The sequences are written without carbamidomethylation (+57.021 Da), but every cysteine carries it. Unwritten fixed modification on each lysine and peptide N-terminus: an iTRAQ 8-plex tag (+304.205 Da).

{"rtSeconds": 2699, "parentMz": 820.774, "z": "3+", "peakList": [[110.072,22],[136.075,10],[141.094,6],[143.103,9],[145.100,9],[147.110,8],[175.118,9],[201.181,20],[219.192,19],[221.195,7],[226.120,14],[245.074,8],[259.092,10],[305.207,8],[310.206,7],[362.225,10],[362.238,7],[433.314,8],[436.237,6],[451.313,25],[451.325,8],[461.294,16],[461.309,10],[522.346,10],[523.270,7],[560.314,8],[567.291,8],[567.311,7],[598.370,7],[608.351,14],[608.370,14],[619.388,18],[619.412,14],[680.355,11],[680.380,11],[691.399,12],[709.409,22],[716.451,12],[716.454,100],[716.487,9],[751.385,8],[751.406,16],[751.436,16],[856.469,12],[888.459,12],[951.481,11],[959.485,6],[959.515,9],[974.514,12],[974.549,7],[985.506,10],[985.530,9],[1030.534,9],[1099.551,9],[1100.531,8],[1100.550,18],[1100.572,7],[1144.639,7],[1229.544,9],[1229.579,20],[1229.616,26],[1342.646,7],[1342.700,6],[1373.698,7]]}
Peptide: MMLAHAASAQGISVVEQVTGR (0.90)
Modifications: only the fixed ones; Formula: C97[13C]7H178N31[15N]O32S2; Measured neutral mass: 2459.300 Da; Stretches of unproven order: M1-M2, S8-Q10, S13-E16, Q17-G20
Explained peaks:
110.072  H immonium
175.118  y1
560.314  y5
567.291  b2
680.380  b3
751.406  b4
888.459  b5
959.515  b6
974.514  y9
1030.534  b7
1099.551  b8-H2O
1144.639  y11
1373.698  b11
Probable second peptide in the scan: GVFTFEDEITSTLPPAK [z=3] - b3 608.370, y4 716.454, b6 985.530, b7 1100.550

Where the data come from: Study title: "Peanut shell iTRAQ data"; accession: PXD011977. Material from Arachis hypogaea was analysed. The sample: run type: fraction series; material: shell; extract: high-pH reversed-phase peptide fraction; itraq channels: mixed treatment conditions. Cleaved with trypsin. What were the spectra measured on? TripleTOF 5600.